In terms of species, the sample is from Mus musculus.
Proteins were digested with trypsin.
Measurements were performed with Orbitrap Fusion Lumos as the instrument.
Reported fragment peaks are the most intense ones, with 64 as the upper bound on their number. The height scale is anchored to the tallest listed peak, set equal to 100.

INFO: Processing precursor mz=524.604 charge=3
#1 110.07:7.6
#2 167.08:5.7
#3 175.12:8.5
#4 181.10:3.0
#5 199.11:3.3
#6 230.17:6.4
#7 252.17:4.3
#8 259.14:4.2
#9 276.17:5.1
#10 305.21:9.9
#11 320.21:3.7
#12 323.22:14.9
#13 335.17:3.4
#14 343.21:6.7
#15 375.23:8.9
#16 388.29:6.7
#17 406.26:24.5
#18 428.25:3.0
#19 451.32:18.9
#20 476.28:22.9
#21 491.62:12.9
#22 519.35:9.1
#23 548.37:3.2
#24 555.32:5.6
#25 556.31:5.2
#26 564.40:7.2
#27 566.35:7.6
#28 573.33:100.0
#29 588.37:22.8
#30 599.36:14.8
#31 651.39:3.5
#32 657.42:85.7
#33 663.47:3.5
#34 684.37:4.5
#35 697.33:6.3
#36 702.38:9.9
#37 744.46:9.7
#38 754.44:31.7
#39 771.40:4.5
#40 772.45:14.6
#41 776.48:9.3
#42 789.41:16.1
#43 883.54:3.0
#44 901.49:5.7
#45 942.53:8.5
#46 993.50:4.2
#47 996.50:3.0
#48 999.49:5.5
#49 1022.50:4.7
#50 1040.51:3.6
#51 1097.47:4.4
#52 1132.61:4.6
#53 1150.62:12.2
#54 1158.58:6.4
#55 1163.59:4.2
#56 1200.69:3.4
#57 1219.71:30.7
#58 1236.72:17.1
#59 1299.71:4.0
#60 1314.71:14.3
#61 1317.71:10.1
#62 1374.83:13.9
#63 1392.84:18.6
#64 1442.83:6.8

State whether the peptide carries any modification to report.
Yes, the peptide is modified: a TMTpro tag on the N-terminus and phosphorylation on S3.

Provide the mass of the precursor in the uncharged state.
1570.790 Da; that is (m/z − 1.00728) times 3.

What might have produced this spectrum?
1. (+304.21)-TLS(+79.97)PSEPTVTR | 99%

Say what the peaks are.
y5 (573.33) | b1 (406.26) | y4 (476.28) | b3-H3PO4 (588.37) | y7 (789.41) | b5-H3PO4 (772.45) | y6 (702.38) | tag ion (305.21) | b2 (519.35) | y3 (375.23) | y1 (175.12) | b6-H3PO4 (901.49) | y5-H2O (555.32) | y5-NH3 (556.31) | y2 (276.17) | y6-H2O (684.37) | y7-H2O (771.40) | y2-NH3 (259.14) | b10-H3PO4 (1299.71)

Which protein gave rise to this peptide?
Uncharacterized protein C15orf39 homolog (Q3TEI4), residues 910 to 920 (not unique: other genes encoding it, 1).

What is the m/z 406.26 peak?
The peak at m/z 406.26 belongs to b1, i.e. the first residue (T), charge 1+.